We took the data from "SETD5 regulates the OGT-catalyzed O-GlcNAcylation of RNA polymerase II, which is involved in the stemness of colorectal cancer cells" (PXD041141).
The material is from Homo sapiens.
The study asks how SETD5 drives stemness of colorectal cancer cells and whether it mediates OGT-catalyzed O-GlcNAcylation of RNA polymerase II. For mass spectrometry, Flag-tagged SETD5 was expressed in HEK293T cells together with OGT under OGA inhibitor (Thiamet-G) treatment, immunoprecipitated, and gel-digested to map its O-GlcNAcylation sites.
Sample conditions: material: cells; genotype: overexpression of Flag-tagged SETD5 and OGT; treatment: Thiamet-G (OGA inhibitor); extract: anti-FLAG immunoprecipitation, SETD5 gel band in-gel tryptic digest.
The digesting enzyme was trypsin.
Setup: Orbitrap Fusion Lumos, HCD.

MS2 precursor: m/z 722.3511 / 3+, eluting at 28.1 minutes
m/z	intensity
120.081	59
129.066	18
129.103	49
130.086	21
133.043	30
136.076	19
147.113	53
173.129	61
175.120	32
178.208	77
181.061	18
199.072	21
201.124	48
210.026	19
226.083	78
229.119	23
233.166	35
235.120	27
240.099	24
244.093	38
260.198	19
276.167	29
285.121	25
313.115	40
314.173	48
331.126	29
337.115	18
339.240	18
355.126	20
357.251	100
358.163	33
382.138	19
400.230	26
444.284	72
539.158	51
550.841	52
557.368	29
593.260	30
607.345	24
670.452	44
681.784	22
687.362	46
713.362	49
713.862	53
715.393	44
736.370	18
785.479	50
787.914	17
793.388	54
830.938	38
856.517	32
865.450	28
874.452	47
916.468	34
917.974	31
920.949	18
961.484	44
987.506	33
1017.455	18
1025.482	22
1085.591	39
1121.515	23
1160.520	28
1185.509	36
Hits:
1) ENSSSSSIC(cam)KDNADLLSPLK, probability 99%
Formula: C88H149N25O36S
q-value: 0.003
From protein: Histone-lysine N-methyltransferase SETD5 (SETD5, Q9C0A6)
Protein positions: 813-832
Observed mass: 2164.031 Da
Cleavage: one end was not made by the enzyme
Stretches of unproven order: E1-N2, S6-I8, D11-N12
Peak assignments: [(129.10, "y1-H2O"), (130.09, "y1-NH3"), (133.04, "C(cam) immonium"), (147.11, "y1"), (173.13, "internal-SI-CO"), (201.12, "internal-SI"), (226.08, "b2-H2O"), (229.12, "internal-DL"), (244.09, "b2"), (260.20, "y2"), (313.12, "b3-H2O"), (331.13, "b3"), (339.24, "y3-H2O"), (357.25, "y3"), (444.28, "y4"), (557.37, "y5"), (607.35, "y11 2+"), (670.45, "y6"), (681.78, "b13-H2O 2+"), (687.36, "y12 2+"), (785.48, "y7"), (830.94, "y15 2+"), (856.52, "y8"), (865.45, "y16-H2O 2+"), (874.45, "y16 2+"), (917.97, "y17 2+"), (961.48, "y18 2+"), (1085.59, "y10")]